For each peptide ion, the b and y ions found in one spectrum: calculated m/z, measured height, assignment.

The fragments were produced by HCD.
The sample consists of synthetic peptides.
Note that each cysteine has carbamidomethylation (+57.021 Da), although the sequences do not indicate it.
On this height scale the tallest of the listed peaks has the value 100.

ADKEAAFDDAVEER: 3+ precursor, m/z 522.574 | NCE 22
  433.2041=100 <y(3)>
  532.2725=87 <y(4)>
  482.2064=42 <b(9) 2+>
  586.2831=36 <b(6)>
  603.3097=30 <y(5)>
  718.3366=28 <y(6)>
  517.7249=27 <b(10) 2+>
  424.6929=24 <b(8) 2+>
  833.3635=20 <y(7)>
  266.6399=18 <y(4) 2+>
  1034.4425=17 <b(10)>
  733.3515=15 <b(7)>
  963.4054=15 <b(9)>
  304.1616=14 <y(2)>
  490.7196=12 <y(8) 2+>
  515.2460=12 <b(5)>
  187.0713=10 <b(2)>
  848.3785=10 <b(8)>
  302.1585=8 <y(5) 2+>
  359.6719=8 <y(6) 2+>
  417.1854=8 <y(7) 2+>
  367.1794=7 <b(7) 2+>
  690.3255=6 <y(12) 2+>
  567.2591=5 <b(11) 2+>
  175.1190=3 <y(1)>
  293.6452=3 <b(6) 2+>
  444.2089=3 <b(4)>
  747.8390=3 <y(13) 2+>
  315.1663=2 <b(3)>
  526.2382=2 <y(9) 2+>
  980.4319=2 <y(8)>
  217.1057=1 <y(3) 2+>
  631.7804=1 <b(12) 2+>

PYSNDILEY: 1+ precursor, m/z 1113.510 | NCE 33
  577.2253=100 <b(5)>
  261.1234=21 <b(2)>
  690.3093=21 <b(6)>
  348.1554=15 <b(3)>
  462.1983=12 <b(4)>
  803.3934=6 <b(7)>
  932.4360=3 <b(8)>

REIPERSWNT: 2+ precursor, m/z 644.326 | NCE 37
  889.4163=100 <y(7)>
  399.2350=74 <b(3)>
  584.7965=57 <b(9) 2+>
  625.3304=55 <b(5)>
  1002.5003=49 <y(8)>
  391.2194=48 <b(6) 2+>
  286.1510=45 <b(2)>
  1131.5430=34 <y(9)>
  663.3209=23 <y(5)>
  434.7354=22 <b(7) 2+>
  527.7751=19 <b(8) 2+>
  234.1084=16 <y(2)>
  120.0655=10 <y(1)>
  496.2878=8 <b(4)>
  792.3635=5 <y(6)>
  781.4315=4 <b(6)>
  1054.5428=4 <b(8)>
  420.1878=2 <y(3)>